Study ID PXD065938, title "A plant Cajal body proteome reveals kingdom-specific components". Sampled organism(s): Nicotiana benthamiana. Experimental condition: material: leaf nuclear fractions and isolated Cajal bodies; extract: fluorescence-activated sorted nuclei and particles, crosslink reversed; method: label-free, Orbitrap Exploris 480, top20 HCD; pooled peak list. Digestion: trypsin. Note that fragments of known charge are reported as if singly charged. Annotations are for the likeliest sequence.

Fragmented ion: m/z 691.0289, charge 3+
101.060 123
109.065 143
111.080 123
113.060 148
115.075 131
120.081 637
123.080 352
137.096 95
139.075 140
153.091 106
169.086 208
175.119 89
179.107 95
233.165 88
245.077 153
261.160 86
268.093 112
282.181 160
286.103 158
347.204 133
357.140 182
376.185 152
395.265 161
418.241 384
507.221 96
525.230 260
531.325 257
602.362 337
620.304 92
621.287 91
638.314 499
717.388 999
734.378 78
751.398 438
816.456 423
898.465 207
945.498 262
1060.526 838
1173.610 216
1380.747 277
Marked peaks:
y1	175.119
y3	347.204
y4	418.241
y5	531.325
y6	602.362
y7	717.388
y8	816.456
y9	945.498
y10	1060.526
y11	1173.610
b2	286.103
b3	357.140
b5	525.230
b6	638.314
b7	751.398
b8	898.465
b2-H2O	268.093
b5-H2O	507.221
b6-H2O	620.304
b6-NH3	621.287
b7-NH3	734.378
int(IF-CO)	233.165
int(DE)	245.077
int(IF)	261.160
int(PAI)	282.181
int(FID)	376.185
int(PAII)	395.265
Imm-F	120.081
Hits:
  [+42.0106]-ENAPAIIFIDEVDAIATAR [85%]
Modifications: acetylation on the N-terminus; Chemical formula: C92H147N23O31; Backbone bonds with an ion: 15 of 18; Residues the ladder does not order: E1-N2, P4-A5, T17-A18